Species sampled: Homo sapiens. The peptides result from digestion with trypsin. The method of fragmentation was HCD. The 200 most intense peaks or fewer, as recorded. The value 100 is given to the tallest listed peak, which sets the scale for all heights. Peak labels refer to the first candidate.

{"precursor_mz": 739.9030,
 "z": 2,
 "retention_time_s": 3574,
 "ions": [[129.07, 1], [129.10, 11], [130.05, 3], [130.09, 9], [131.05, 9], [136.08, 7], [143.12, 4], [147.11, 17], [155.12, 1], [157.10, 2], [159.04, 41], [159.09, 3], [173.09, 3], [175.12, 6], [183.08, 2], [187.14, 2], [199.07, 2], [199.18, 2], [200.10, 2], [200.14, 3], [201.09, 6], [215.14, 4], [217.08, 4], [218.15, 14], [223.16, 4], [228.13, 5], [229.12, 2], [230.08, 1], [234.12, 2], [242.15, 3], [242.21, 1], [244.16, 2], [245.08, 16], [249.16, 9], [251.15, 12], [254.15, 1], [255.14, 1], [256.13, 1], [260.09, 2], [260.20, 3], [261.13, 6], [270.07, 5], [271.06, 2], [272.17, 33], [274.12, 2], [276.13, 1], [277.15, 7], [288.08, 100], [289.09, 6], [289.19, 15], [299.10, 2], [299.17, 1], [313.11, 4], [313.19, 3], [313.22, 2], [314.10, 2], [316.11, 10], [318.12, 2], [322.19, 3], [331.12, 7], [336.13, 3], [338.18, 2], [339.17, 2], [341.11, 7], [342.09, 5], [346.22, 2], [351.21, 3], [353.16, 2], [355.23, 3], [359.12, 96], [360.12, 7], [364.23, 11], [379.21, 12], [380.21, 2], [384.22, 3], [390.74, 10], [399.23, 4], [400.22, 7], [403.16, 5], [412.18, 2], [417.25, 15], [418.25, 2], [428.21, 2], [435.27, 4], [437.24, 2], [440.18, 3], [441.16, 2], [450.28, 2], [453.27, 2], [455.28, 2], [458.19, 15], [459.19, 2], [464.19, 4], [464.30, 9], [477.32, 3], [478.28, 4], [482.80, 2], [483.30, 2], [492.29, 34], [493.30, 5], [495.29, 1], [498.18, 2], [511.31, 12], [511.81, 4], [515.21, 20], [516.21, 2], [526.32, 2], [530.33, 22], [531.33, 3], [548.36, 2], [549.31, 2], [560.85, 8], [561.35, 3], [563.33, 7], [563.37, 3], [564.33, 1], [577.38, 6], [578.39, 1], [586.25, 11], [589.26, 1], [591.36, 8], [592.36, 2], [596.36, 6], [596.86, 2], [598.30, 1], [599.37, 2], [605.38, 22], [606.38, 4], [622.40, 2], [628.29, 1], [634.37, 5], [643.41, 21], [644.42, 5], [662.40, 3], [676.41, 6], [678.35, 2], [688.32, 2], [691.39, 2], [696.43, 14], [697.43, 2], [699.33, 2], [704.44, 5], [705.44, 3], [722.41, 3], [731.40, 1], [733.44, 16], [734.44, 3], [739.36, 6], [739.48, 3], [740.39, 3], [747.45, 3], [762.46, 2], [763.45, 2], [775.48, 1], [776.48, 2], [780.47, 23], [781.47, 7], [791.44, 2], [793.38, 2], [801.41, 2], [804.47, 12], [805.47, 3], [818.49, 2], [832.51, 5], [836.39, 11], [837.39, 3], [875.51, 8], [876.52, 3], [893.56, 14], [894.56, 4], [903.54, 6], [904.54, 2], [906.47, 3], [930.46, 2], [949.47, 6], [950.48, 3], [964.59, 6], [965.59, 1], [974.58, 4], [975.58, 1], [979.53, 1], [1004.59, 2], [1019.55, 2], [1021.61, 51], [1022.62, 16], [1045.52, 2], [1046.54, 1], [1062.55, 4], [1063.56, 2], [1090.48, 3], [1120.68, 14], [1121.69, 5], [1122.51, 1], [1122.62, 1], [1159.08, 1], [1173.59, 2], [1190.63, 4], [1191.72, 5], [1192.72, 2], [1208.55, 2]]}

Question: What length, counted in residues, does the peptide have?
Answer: 14 residues long.

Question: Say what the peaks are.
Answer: 129.07 is int. GA, 129.10 is y1-H2O, 130.09 is y1-NH3, 131.05 is a1, 147.11 is y1, 157.10 is int. VG, 159.04 is b1, 173.09 is int. EA-CO, 183.08 is int. EA-H2O, 200.10 is int. QA, 200.14 is y2-H2O, 201.09 is int. EA, 218.15 is y2, 223.16 is int. LH-CO, 228.13 is int. AVG, 242.15 is int. IQ, 251.15 is int. LH, 260.09 is a2, 270.07 is b2-H2O, 288.08 is b2, 289.09 is b2 isotope, 289.19 is y3, 299.17 is int. AVGA, 313.19 is int. IQA, 322.19 is int. ALH, 331.12 is a3, 341.11 is b3-H2O, 355.23 is int. LIQ, 359.12 is b3, 360.12 is b3 isotope, 364.23 is int. LHL, 379.21 is int. GALH, 380.21 is int. GALH isotope, 384.22 is int. IQAA, 390.74 is y7^2+, 399.23 is y4-H2O, 400.22 is y4-NH3, 417.25 is y4, 418.25 is y4 isotope, 435.27 is int. ALHL, 440.18 is b4-H2O, 458.19 is b4, 459.19 is b4 isotope, 477.32 is int. LHLI, 482.80 is y9^2+, 483.30 is y9^2+ isotope, 492.29 is int. HLIQ, 493.30 is int. HLIQ isotope, 511.31 is y10^2+, 511.81 is y10^2+ isotope, 515.21 is b5, 516.21 is b5 isotope, 530.33 is y5, 531.33 is y5 isotope, 560.85 is y11^2+, 561.35 is y11^2+ isotope, 586.25 is b6, 596.36 is y12^2+, 596.86 is y12^2+ isotope, 643.41 is y6, 644.42 is y6 isotope, 699.33 is b7, 763.45 is y7-NH3, 780.47 is y7, 781.47 is y7 isotope, 836.39 is b8, 837.39 is b8 isotope, 893.56 is y8, 894.56 is y8 isotope, 949.47 is b9, 950.48 is b9 isotope, 964.59 is y9, 965.59 is y9 isotope, 1004.59 is y10-NH3, 1021.61 is y10, 1022.62 is y10 isotope, 1062.55 is b10, 1063.56 is b10 isotope, 1120.68 is y11, 1121.69 is y11 isotope, 1173.59 is b11-NH3, 1191.72 is y12, 1192.72 is y12 isotope

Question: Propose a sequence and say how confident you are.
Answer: (+43.01)-DEAVGALHLIQAAK 99%
Another precursor seems to contribute: YLLC(+57.02)ELVSDDPR, charge 2, m/z 740.36; its peaks: 175.12 is y1, 272.17 is y2, 277.15 is b2, 589.26 is y5, 688.32 is y6, 801.41 is y7, 930.46 is y8, 1090.48 is y9, 1208.55 is b10